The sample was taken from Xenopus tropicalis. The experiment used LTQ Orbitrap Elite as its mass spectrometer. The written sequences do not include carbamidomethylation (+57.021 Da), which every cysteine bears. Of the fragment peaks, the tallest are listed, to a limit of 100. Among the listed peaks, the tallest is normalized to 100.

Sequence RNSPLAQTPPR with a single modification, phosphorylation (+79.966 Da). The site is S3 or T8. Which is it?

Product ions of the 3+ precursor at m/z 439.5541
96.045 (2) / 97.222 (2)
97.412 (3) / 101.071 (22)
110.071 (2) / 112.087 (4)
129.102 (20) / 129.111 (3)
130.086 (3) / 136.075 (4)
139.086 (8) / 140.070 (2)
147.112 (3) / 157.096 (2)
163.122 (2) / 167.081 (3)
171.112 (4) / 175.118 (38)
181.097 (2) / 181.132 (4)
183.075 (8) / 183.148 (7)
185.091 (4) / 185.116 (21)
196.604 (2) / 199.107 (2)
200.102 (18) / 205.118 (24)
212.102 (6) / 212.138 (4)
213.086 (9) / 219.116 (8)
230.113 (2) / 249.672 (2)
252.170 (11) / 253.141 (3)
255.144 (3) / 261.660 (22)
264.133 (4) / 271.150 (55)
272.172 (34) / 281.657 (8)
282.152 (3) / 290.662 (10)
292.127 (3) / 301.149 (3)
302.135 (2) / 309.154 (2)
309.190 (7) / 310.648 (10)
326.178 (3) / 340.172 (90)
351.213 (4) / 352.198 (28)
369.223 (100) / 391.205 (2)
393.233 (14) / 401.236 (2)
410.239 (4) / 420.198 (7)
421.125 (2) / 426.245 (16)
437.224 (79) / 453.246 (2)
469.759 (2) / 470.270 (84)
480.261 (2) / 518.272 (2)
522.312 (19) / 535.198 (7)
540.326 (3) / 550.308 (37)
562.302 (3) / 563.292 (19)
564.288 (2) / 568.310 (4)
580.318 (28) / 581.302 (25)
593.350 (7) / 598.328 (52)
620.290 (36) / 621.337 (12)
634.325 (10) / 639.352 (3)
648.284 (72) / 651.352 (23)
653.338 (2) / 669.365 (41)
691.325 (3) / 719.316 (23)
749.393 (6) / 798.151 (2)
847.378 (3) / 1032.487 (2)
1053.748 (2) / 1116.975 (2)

The site is S3: RNS[Phospho]PLAQTPPR. S3, not T8, is consistent with y4 at 470.270, y5 at 598.328 and b5 at 648.284.

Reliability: secure, 99%
Annotation: 369.223 y3, 340.172 b3-H3PO4, 470.270 y4, 437.224 b4-H3PO4, 648.284 b5, 271.150 b2, 598.328 y5, 669.365 y6, 175.118 y1, 550.308 b5-H3PO4, 620.290 a5, 272.172 y2, 352.198 y3-NH3, 580.318 y5-H2O, 581.302 y5-NH3, 651.352 y6-H2O, 719.316 b6, 101.071 Imm-Q, 185.116 y3 2+, 200.102 internal-AQ, 290.662 y5-H2O 2+, 219.116 b4-H3PO4 2+, 535.198 b4, 212.102 internal-QT-H2O, 351.213 y3-H2O, 171.112 internal-TP-CO, 112.087 Imm-R-NH3, 410.239 internal-PLAQ, 691.325 a6, 326.178 y6-H2O 2+, 847.378 b7, 255.144 y2-NH3, 253.141 b2-H2O, 129.111 a1, 301.149 internal-AQT, 421.125 b3-NH3, 230.113 internal-QT, 181.097 internal-TP-H2O, 453.246 y4-NH3, 199.107 internal-TP